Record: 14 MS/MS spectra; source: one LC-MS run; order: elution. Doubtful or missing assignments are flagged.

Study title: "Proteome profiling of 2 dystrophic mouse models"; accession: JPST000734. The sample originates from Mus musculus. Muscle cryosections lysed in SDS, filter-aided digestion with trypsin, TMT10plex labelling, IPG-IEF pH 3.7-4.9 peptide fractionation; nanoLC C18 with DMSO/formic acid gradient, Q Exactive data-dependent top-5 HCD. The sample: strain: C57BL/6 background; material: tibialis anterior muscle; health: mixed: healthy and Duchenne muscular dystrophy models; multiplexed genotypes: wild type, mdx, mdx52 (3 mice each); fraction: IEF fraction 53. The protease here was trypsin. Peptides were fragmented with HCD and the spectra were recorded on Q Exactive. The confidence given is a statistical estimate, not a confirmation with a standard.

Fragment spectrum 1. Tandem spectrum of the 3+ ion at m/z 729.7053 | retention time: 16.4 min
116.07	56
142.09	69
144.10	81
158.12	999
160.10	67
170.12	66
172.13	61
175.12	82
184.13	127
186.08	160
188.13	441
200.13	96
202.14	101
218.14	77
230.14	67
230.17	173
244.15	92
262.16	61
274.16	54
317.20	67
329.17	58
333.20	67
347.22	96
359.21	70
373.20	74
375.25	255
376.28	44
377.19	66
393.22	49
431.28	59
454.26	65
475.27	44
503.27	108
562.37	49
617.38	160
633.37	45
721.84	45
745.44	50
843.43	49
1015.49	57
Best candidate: [+229.1629]-EGSPGAEGSP[+15.9949]GRDGAP[+15.9949]GAK[+229.1629]
Conf.: outside chance
Competing matches: [+229.1629]-EGSP[+15.9949]GAEGSPGRDGAP[+15.9949]GAK[+229.1629] (outside chance)
Interpreted peaks (best match):
116.07	56 (?)
142.09	69 (?)
144.10	81 (?)
158.12	999 (?)
160.10	67 (?)
170.12	66 (?)
172.13	61 (?)
175.12	82 (?)
184.13	127 (?)
186.08	160 (?)
188.13	441 (?)
200.13	96 (?)
202.14	101 (?)
218.14	77 (?)
230.14	67 (?)
230.17	173 (intact tag)
244.15	92 (y3-NH3(2+))
262.16	61 (?)
274.16	54 (?)
317.20	67 (?)
329.17	58 (?)
333.20	67 (?)
347.22	96 (?)
359.21	70 (b1)
373.20	74 (?)
375.25	255 (?)
376.28	44 (y1)
377.19	66 (?)
393.22	49 (?)
431.28	59 (?)
454.26	65 (?)
475.27	44 (a3)
503.27	108 (b3)
562.37	49 (?)
617.38	160 (y4)
633.37	45 (?)
721.84	45 (b13(2+))
745.44	50 (y6)
843.43	49 (?)
1015.49	57 (?)

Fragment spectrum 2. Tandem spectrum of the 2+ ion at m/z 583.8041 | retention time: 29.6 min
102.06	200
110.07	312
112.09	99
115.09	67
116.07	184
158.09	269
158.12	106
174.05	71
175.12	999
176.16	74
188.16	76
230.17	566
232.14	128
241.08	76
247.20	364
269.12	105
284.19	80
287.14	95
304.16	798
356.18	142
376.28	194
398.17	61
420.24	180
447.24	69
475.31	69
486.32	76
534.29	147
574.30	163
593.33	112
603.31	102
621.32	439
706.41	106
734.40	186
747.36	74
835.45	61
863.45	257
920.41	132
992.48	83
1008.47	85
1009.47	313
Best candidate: [+229.1629]-W[+3.9949]NSIEER
Conf.: probable
Competing matches: none
Interpreted peaks:
102.06	200 (imm E)
110.07	312 (?)
112.09	99 (imm R-NH3)
115.09	67 (?)
116.07	184 (?)
158.09	269 (y1-NH3)
158.12	106 (?)
174.05	71 (?)
175.12	999 (y1)
176.16	74 (?)
188.16	76 (?)
230.17	566 (intact tag)
232.14	128 (?)
241.08	76 (?)
247.20	364 (?)
269.12	105 (?)
284.19	80 (?)
287.14	95 (y2-NH3)
304.16	798 (y2)
356.18	142 (?)
376.28	194 (?)
398.17	61 (?)
420.24	180 (b1)
447.24	69 (?)
475.31	69 (?)
486.32	76 (?)
534.29	147 (b2)
574.30	163 (?)
593.33	112 (a3)
603.31	102 (b3-H2O)
621.32	439 (b3)
706.41	106 (a4)
734.40	186 (b4)
747.36	74 (y6)
835.45	61 (a5)
863.45	257 (b5)
920.41	132 (?)
992.48	83 (?)
1008.47	85 (?)
1009.47	313 (?)

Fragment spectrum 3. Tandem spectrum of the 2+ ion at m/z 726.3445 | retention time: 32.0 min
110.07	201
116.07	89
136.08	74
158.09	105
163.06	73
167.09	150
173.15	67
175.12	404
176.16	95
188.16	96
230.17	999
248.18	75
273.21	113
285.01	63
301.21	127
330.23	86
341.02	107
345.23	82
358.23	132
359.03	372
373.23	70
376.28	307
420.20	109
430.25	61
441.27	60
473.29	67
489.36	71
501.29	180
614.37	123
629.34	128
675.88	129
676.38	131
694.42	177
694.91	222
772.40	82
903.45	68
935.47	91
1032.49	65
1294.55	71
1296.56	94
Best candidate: [+229.1629]-E[+14.0157]GALC[+57.0215]EENMR
Conf.: probable
Competing matches: none
Interpreted peaks:
110.07	201 (?)
116.07	89 (?)
136.08	74 (?)
158.09	105 (y1-NH3)
163.06	73 (?)
167.09	150 (?)
173.15	67 (?)
175.12	404 (y1)
176.16	95 (?)
188.16	96 (?)
230.17	999 (intact tag)
248.18	75 (?)
273.21	113 (?)
285.01	63 (?)
301.21	127 (?)
330.23	86 (?)
341.02	107 (?)
345.23	82 (a1)
358.23	132 (?)
359.03	372 (?)
373.23	70 (b1)
376.28	307 (?)
420.20	109 (y3)
430.25	61 (b2)
441.27	60 (?)
473.29	67 (a3)
489.36	71 (?)
501.29	180 (b3)
614.37	123 (b4)
629.34	128 (?)
675.88	129 (?)
676.38	131 (?)
694.42	177 (?)
694.91	222 (?)
772.40	82 (?)
903.45	68 (b6)
935.47	91 (?)
1032.49	65 (b7)
1294.55	71 (?)
1296.56	94 (?)

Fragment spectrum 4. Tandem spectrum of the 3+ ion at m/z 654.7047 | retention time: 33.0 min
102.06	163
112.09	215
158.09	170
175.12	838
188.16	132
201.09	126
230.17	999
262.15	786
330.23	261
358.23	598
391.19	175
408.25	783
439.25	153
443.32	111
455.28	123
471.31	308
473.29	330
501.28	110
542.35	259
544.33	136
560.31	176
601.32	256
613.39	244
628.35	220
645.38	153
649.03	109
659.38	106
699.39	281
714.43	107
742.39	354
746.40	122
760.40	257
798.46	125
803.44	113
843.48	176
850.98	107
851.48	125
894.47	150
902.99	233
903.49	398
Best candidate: [+229.1629]-QIAATELEK[+229.1629]EESR
Conf.: secure
Competing matches: none
Interpreted peaks:
102.06	163 (imm E)
112.09	215 (imm R-NH3)
158.09	170 (y1-NH3)
175.12	838 (y1)
188.16	132 (?)
201.09	126 (?)
230.17	999 (intact tag)
262.15	786 (y2)
330.23	261 (a1)
358.23	598 (b1)
391.19	175 (y3)
408.25	783 (?)
439.25	153 (y5(2+))
443.32	111 (a2)
455.28	123 (?)
471.31	308 (b2)
473.29	330 (?)
501.28	110 (?)
542.35	259 (b3)
544.33	136 (?)
560.31	176 (y7(2+))
601.32	256 (?)
613.39	244 (b4)
628.35	220 (?)
645.38	153 (?)
649.03	109 (precursor-NH3(3+))
659.38	106 (?)
699.39	281 (?)
714.43	107 (b5)
742.39	354 (?)
746.40	122 (y11(2+))
760.40	257 (?)
798.46	125 (?)
803.44	113 (?)
843.48	176 (b6)
850.98	107 (b11(2+))
851.48	125 (b11(2+)+i)
894.47	150 (?)
902.99	233 (?)
903.49	398 (?)

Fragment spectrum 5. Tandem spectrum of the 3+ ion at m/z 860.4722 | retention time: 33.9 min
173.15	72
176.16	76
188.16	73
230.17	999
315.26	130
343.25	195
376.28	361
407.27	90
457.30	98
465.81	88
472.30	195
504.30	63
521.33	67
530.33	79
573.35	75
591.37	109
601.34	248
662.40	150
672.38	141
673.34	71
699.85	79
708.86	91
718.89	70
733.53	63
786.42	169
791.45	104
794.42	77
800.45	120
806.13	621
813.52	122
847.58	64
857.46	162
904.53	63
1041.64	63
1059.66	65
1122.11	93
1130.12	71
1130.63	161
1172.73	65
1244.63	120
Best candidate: [+229.1629]-LEEQIC[+57.0215]RLQIGNVYEAGK[+229.1629] isolated at M+1
Conf.: outside chance
Competing matches: [+229.1629]-LEEQIC[+57.0215]RLQLGNVYEAGK[+229.1629] isolated at M+1 (outside chance)
Interpreted peaks (best match):
173.15	72 (?)
176.16	76 (?)
188.16	73 (?)
230.17	999 (intact tag)
315.26	130 (a1)
343.25	195 (b1)
376.28	361 (y1)
407.27	90 (?)
457.30	98 (?)
465.81	88 (?)
472.30	195 (b2)
504.30	63 (?)
521.33	67 (?)
530.33	79 (?)
573.35	75 (a3)
591.37	109 (?)
601.34	248 (b3)
662.40	150 (?)
672.38	141 (?)
673.34	71 (?)
699.85	79 (?)
708.86	91 (?)
718.89	70 (?)
733.53	63 (?)
786.42	169 (?)
791.45	104 (?)
794.42	77 (?)
800.45	120 (?)
806.13	621 (?)
813.52	122 (?)
847.58	64 (?)
857.46	162 (?)
904.53	63 (?)
1041.64	63 (?)
1059.66	65 (?)
1122.11	93 (?)
1130.12	71 (?)
1130.63	161 (?)
1172.73	65 (?)
1244.63	120 (?)

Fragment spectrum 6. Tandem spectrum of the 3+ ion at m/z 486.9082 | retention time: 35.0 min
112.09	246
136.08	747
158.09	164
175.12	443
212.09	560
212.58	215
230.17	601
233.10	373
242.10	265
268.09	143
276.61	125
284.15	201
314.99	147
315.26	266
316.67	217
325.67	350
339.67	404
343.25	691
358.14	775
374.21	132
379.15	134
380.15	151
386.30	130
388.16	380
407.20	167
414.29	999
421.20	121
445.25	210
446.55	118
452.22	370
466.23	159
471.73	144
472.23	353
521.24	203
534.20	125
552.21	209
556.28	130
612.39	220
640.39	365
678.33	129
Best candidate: [+229.1629]-LAPEYEAAATR, carrying a calcium ion in place of two protons (+37.947 Da) at an undetermined site
Conf.: uncertain
Competing matches: none
Interpreted peaks:
112.09	246 (imm R-NH3)
136.08	747 (imm Y)
158.09	164 (y1-NH3)
175.12	443 (y1)
212.09	560 (?)
212.58	215 (?)
230.17	601 (intact tag)
233.10	373 (?)
242.10	265 (?)
268.09	143 (?)
276.61	125 (?)
284.15	201 (?)
314.99	147 (?)
315.26	266 (a1)
316.67	217 (?)
325.67	350 (?)
339.67	404 (?)
343.25	691 (b1)
358.14	775 (?)
374.21	132 (?)
379.15	134 (?)
380.15	151 (?)
386.30	130 (a2)
388.16	380 (?)
407.20	167 (?)
414.29	999 (b2)
421.20	121 (?)
445.25	210 (?)
446.55	118 (?)
452.22	370 (?)
466.23	159 (?)
471.73	144 (?)
472.23	353 (?)
521.24	203 (?)
534.20	125 (?)
552.21	209 (?)
556.28	130 (?)
612.39	220 (?)
640.39	365 (?)
678.33	129 (b4)

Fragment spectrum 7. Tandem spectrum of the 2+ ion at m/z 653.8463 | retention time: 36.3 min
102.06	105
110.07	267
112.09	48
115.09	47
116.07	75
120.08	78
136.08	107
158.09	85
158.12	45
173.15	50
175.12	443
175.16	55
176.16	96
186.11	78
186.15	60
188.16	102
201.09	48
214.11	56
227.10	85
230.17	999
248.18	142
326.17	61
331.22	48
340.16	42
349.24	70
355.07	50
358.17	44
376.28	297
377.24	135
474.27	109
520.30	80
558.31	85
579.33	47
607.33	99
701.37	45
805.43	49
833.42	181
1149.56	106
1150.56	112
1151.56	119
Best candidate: [+229.1629]-FE[+14.0157]SPEVAER
Conf.: probable
Competing matches: none
Interpreted peaks:
102.06	105 (imm E)
110.07	267 (?)
112.09	48 (imm R-NH3)
115.09	47 (?)
116.07	75 (?)
120.08	78 (imm F)
136.08	107 (?)
158.09	85 (y1-NH3)
158.12	45 (?)
173.15	50 (?)
175.12	443 (y1)
175.16	55 (?)
176.16	96 (?)
186.11	78 (?)
186.15	60 (?)
188.16	102 (?)
201.09	48 (?)
214.11	56 (?)
227.10	85 (?)
230.17	999 (intact tag)
248.18	142 (?)
326.17	61 (int PEV)
331.22	48 (?)
340.16	42 (?)
349.24	70 (a1)
355.07	50 (?)
358.17	44 (y3-NH3)
376.28	297 (?)
377.24	135 (b1)
474.27	109 (y4)
520.30	80 (b2)
558.31	85 (?)
579.33	47 (a3)
607.33	99 (b3)
701.37	45 (?)
805.43	49 (a5)
833.42	181 (b5)
1149.56	106 (?)
1150.56	112 (?)
1151.56	119 (?)

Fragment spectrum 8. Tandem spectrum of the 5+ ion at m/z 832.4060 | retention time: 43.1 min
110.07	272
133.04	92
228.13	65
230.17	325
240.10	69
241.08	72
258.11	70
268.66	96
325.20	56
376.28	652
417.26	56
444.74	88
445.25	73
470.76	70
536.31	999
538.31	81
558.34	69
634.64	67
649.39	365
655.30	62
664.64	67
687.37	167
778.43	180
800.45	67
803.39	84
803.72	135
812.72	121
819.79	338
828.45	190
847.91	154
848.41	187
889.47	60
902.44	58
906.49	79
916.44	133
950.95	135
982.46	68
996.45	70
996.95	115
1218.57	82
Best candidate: [+229.1629]-RESEK[+100.0160]ENYLSEHC[+57.0215]PPLHIP[+15.9949]GSMSEVQELC[+57.0215]K[+229.1629]
Conf.: outside chance
Competing matches: [+229.1629]-RESEK[+100.0160]ENYLSEHC[+57.0215]PPLHIPGSM[+15.9949]SEVQELC[+57.0215]K[+229.1629] (outside chance)
Interpreted peaks (best match):
110.07	272 (imm H)
133.04	92 (imm C(cam))
228.13	65 (int VQ)
230.17	325 (intact tag)
240.10	69 (int QE-H2O)
241.08	72 (?)
258.11	70 (int QE)
268.66	96 (y2(2+))
325.20	56 (y3(2+))
376.28	652 (y1)
417.26	56 (?)
444.74	88 (y5-H2O(2+))
445.25	73 (int PPLH)
470.76	70 (?)
536.31	999 (y2)
538.31	81 (?)
558.34	69 (int PPLHI)
634.64	67 (?)
649.39	365 (y3)
655.30	62 (?)
664.64	67 (b13(3+))
687.37	167 (?)
778.43	180 (y4)
800.45	67 (?)
803.39	84 (?)
803.72	135 (?)
812.72	121 (b17(3+))
819.79	338 (?)
828.45	190 (?)
847.91	154 (b11(2+))
848.41	187 (b11(2+)+i)
889.47	60 (y5-NH3)
902.44	58 (?)
906.49	79 (y5)
916.44	133 (b12(2+))
950.95	135 (?)
982.46	68 (?)
996.45	70 (b13(2+))
996.95	115 (b13(2+)+i)
1218.57	82 (b17(2+))

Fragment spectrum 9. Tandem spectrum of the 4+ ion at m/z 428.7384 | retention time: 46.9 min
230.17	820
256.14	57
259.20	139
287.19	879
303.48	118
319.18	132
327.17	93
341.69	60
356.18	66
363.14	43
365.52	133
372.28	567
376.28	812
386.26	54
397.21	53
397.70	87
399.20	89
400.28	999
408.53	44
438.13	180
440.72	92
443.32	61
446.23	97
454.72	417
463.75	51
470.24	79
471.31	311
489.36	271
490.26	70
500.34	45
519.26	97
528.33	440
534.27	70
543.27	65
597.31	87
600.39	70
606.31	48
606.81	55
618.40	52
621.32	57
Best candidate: [+229.1629]-GLAGVENVSELK[+229.1629] with a calcium ion in place of two protons (+37.947 Da); the site is not settled
Conf.: probable
Competing matches: none
Interpreted peaks:
230.17	820 (intact tag)
256.14	57 (?)
259.20	139 (a1)
287.19	879 (b1)
303.48	118 (?)
319.18	132 (?)
327.17	93 (?)
341.69	60 (?)
356.18	66 (?)
363.14	43 (?)
365.52	133 (?)
372.28	567 (a2)
376.28	812 (y1)
386.26	54 (?)
397.21	53 (?)
397.70	87 (?)
399.20	89 (?)
400.28	999 (b2)
408.53	44 (?)
438.13	180 (int GVE[+37.9469]N)
440.72	92 (?)
443.32	61 (a3)
446.23	97 (?)
454.72	417 (?)
463.75	51 (?)
470.24	79 (?)
471.31	311 (b3)
489.36	271 (y2)
490.26	70 (?)
500.34	45 (a4)
519.26	97 (?)
528.33	440 (b4)
534.27	70 (y7-H2O(2+))
543.27	65 (y7(2+))
597.31	87 (?)
600.39	70 (y3-H2O)
606.31	48 (?)
606.81	55 (?)
618.40	52 (y3)
621.32	57 (y9(2+))

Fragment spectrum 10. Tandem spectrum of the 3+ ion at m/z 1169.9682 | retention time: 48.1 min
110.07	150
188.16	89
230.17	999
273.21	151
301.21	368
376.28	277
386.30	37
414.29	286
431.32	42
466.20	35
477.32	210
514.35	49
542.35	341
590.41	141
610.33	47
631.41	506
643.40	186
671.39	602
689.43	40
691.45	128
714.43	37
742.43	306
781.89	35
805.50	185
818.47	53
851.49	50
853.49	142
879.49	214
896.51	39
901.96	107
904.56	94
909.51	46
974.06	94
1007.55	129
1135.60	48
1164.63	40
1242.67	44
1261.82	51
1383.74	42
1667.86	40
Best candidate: [+229.1629]-ALQEAHQQTLDD[-18.0106]LQAEEDK[+229.1629]VNTLTK[+229.1629]
Conf.: uncertain
Competing matches: [+229.1629]-ALQEAHQQTLD[-18.0106]DLQAEEDK[+229.1629]VNTLTK[+229.1629] (uncertain); [+229.1629]-ALQEAHQQT[-18.0106]LDDLQAEEDK[+229.1629]VNTLTK[+229.1629] (outside chance)
Interpreted peaks (best match):
110.07	150 (imm H)
188.16	89 (?)
230.17	999 (intact tag)
273.21	151 (a1)
301.21	368 (b1)
376.28	277 (y1)
386.30	37 (a2)
414.29	286 (b2)
431.32	42 (?)
466.20	35 (int QEAH)
477.32	210 (y2)
514.35	49 (a3)
542.35	341 (b3)
590.41	141 (y3)
610.33	47 (?)
631.41	506 (y7(2+))
643.40	186 (a4)
671.39	602 (b4)
689.43	40 (?)
691.45	128 (y4)
714.43	37 (a5)
742.43	306 (b5)
781.89	35 (?)
805.50	185 (y5)
818.47	53 (?)
851.49	50 (a6)
853.49	142 (y11(2+))
879.49	214 (b6)
896.51	39 (?)
901.96	107 (b14(2+))
904.56	94 (y6)
909.51	46 (?)
974.06	94 (y13(2+))
1007.55	129 (b7)
1135.60	48 (b8)
1164.63	40 (?)
1242.67	44 (y18-NH3(2+))
1261.82	51 (y7)
1383.74	42 (y20(2+))
1667.86	40 (?)

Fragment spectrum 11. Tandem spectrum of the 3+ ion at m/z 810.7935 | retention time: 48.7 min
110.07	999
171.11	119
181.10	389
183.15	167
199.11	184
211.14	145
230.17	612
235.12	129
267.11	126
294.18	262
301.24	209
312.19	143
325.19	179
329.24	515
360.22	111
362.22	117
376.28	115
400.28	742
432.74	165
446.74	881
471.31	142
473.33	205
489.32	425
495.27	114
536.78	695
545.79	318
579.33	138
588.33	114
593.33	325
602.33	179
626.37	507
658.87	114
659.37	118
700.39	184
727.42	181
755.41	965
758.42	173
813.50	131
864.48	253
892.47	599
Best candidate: [+229.1629]-VAPEEHPTLLTEAPLNP[+15.9949]K[+229.1629]
Conf.: favoured
Competing matches: none
Interpreted peaks:
110.07	999 (imm H)
171.11	119 (int PT-CO)
181.10	389 (int PT-H2O)
183.15	167 (int PL-CO)
199.11	184 (int PT)
211.14	145 (int PL)
230.17	612 (intact tag)
235.12	129 (int HP)
267.11	126 (int EH)
294.18	262 (int PTL-H2O)
301.24	209 (a1)
312.19	143 (int PTL)
325.19	179 (int PLN)
329.24	515 (b1)
360.22	111 (?)
362.22	117 (?)
376.28	115 (y1)
400.28	742 (b2)
432.74	165 (?)
446.74	881 (b6(2+))
471.31	142 (y2-H2O)
473.33	205 (?)
489.32	425 (y2)
495.27	114 (b7(2+))
536.78	695 (b8-H2O(2+))
545.79	318 (b8(2+))
579.33	138 (?)
588.33	114 (?)
593.33	325 (b9-H2O(2+))
602.33	179 (b9(2+))
626.37	507 (b4)
658.87	114 (b10(2+))
659.37	118 (b10(2+)+i)
700.39	184 (b11-H2O(2+))
727.42	181 (a5)
755.41	965 (b5)
758.42	173 (?)
813.50	131 (y5)
864.48	253 (a6)
892.47	599 (b6)

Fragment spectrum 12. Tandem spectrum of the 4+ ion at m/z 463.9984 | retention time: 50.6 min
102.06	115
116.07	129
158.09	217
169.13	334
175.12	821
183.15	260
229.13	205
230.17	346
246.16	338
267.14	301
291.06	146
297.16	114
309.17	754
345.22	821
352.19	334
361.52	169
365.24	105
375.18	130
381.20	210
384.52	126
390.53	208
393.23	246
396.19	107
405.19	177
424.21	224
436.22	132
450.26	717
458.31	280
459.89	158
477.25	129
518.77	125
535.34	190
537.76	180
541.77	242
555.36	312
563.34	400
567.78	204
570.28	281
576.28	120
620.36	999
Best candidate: [+229.1629]-YGLGVPVESEPIVAR + a calcium ion in place of two protons (+37.947 Da) (site open)
Conf.: probable
Competing matches: none
Interpreted peaks:
102.06	115 (imm E)
116.07	129 (?)
158.09	217 (y1-NH3)
169.13	334 (?)
175.12	821 (y1)
183.15	260 (?)
229.13	205 (y2-NH3)
230.17	346 (intact tag)
246.16	338 (y2)
267.14	301 (?)
291.06	146 (?)
297.16	114 (?)
309.17	754 (?)
345.22	821 (y3)
352.19	334 (?)
361.52	169 (?)
365.24	105 (a1)
375.18	130 (?)
381.20	210 (?)
384.52	126 (?)
390.53	208 (?)
393.23	246 (b1)
396.19	107 (?)
405.19	177 (?)
424.21	224 (?)
436.22	132 (?)
450.26	717 (b2)
458.31	280 (y4)
459.89	158 (?)
477.25	129 (?)
518.77	125 (?)
535.34	190 (a3)
537.76	180 (?)
541.77	242 (?)
555.36	312 (y5)
563.34	400 (b3)
567.78	204 (y10(2+))
570.28	281 (?)
576.28	120 (?)
620.36	999 (b4)

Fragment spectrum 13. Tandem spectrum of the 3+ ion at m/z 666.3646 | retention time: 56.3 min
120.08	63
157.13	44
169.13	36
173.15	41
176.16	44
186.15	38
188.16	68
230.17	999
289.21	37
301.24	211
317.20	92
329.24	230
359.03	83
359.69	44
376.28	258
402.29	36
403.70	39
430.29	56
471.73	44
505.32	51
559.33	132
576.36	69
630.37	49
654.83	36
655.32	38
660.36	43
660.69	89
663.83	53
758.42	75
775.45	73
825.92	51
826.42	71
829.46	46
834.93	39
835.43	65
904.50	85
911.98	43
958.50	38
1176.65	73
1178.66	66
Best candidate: no reliable match

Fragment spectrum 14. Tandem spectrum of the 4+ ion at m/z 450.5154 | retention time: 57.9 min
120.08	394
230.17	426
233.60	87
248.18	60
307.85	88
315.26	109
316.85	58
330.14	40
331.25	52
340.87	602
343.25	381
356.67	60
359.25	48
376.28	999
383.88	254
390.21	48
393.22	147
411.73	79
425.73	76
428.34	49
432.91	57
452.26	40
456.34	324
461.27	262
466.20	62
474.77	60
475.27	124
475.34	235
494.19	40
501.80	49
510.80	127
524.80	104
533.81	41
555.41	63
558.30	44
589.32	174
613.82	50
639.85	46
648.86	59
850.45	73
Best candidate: [+229.1629]-LIVEGAVVEFVK[+229.1629] + a calcium ion in place of two protons (+37.947 Da) (site open)
Conf.: probable
Competing matches: none
Interpreted peaks:
120.08	394 (imm F)
230.17	426 (intact tag)
233.60	87 (?)
248.18	60 (?)
307.85	88 (?)
315.26	109 (a1)
316.85	58 (?)
330.14	40 (?)
331.25	52 (?)
340.87	602 (?)
343.25	381 (b1)
356.67	60 (?)
359.25	48 (y1-NH3)
376.28	999 (y1)
383.88	254 (?)
390.21	48 (?)
393.22	147 (?)
411.73	79 (?)
425.73	76 (?)
428.34	49 (a2)
432.91	57 (?)
452.26	40 (?)
456.34	324 (b2)
461.27	262 (?)
466.20	62 (?)
474.77	60 (?)
475.27	124 (?)
475.34	235 (y2)
494.19	40 (?)
501.80	49 (?)
510.80	127 (?)
524.80	104 (?)
533.81	41 (?)
555.41	63 (b3)
558.30	44 (?)
589.32	174 (?)
613.82	50 (y9-H2O(2+))
639.85	46 (?)
648.86	59 (?)
850.45	73 (b6)